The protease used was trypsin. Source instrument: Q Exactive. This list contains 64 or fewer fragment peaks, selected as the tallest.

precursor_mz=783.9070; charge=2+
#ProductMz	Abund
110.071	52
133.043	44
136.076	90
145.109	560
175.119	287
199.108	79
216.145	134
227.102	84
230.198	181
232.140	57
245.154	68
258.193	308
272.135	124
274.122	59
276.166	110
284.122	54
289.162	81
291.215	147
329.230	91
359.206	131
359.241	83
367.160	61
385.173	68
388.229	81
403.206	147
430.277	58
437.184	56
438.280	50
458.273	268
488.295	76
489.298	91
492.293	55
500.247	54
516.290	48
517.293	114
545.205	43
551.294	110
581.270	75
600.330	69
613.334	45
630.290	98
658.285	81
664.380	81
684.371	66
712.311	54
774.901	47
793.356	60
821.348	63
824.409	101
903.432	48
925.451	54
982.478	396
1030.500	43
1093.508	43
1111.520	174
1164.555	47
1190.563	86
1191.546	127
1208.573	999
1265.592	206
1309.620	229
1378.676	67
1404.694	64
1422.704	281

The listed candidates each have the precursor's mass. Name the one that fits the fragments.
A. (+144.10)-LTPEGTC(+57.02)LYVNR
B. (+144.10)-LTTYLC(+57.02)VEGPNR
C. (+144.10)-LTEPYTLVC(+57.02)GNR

A, i.e. (+144.10)-LTPEGTC(+57.02)LYVNR.

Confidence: 99%
Interpreted peaks:
m/z 133.043: immonium C(cam)
m/z 136.076: immonium Y
m/z 145.109: intact tag
m/z 175.119: y(1)
m/z 199.108: TP internal
m/z 227.102: PE internal
m/z 230.198: a(1)
m/z 258.193: b(1)
m/z 272.135: y(2)-NH3
m/z 274.122: C(+57.02)L internal
m/z 284.122: PEG internal
m/z 289.162: y(2)
m/z 359.241: b(2)
m/z 385.173: TPEG internal
m/z 388.229: y(3)
m/z 437.184: C(+57.02)LY internal
m/z 438.280: b(3)-H2O
m/z 545.205: PEGTC(+57.02) internal
m/z 551.294: y(4)
m/z 658.285: PEGTC(+57.02)L internal
m/z 664.380: y(5)
m/z 774.901: precursor-H2O++
m/z 824.409: y(6)
m/z 903.432: b(7)
m/z 925.451: y(7)
m/z 982.478: y(8)
m/z 1093.508: y(9)-H2O
m/z 1111.520: y(9)
m/z 1190.563: y(10)-H2O
m/z 1191.546: y(10)-NH3
m/z 1208.573: y(10)
m/z 1309.620: y(11)